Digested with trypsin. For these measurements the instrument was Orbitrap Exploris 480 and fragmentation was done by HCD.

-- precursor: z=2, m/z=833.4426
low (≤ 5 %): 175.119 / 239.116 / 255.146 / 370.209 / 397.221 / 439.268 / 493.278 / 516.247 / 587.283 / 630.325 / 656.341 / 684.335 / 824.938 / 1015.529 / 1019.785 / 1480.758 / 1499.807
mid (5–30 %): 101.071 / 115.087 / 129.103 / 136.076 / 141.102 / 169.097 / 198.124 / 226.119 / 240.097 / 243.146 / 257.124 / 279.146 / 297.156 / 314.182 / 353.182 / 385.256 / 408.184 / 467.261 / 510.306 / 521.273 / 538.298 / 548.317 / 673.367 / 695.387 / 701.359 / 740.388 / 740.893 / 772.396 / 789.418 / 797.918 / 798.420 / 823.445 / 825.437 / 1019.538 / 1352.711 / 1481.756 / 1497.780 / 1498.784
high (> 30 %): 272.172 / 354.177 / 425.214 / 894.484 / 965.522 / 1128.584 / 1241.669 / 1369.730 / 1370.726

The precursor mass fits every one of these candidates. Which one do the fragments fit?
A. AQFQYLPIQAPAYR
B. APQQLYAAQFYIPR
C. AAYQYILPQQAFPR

It's B: APQQLYAAQFYIPR.

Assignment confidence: very high
Fragment matches: {"y1": 175.119, "y2": 272.172, "y3": 385.256, "y4": 548.317, "y5": 695.387, "y6": 823.445, "y7": 894.484, "y8": 965.522, "y9": 1128.584, "y10": 1241.669, "y11": 1369.730, "y12": 1497.780, "y13^2": 797.918, "b2": 169.097, "b3": 297.156, "b4": 425.214, "b5": 538.298, "b6": 701.359, "b7": 772.396, "y2-NH3": 255.146, "y11-NH3": 1352.711, "y12-NH3": 1480.758, "b3-H2O": 279.146, "b4-NH3": 408.184, "b5-NH3": 521.273, "b6-NH3": 684.335, "a2": 141.102, "a4": 397.221, "a5": 510.306, "a6": 673.367, "internal PQ-CO": 198.124, "internal PQ": 226.119, "internal QQ": 257.124, "internal PQQ": 354.177, "internal QQL": 370.209, "internal PQQL": 467.261, "internal PQQLY": 630.325, "Q immonium": 101.071, "Y immonium": 136.076, "y13^2 13C": 798.420, "y11 13C": 1370.726, "y12-NH3 13C": 1481.756, "y12 13C": 1498.784}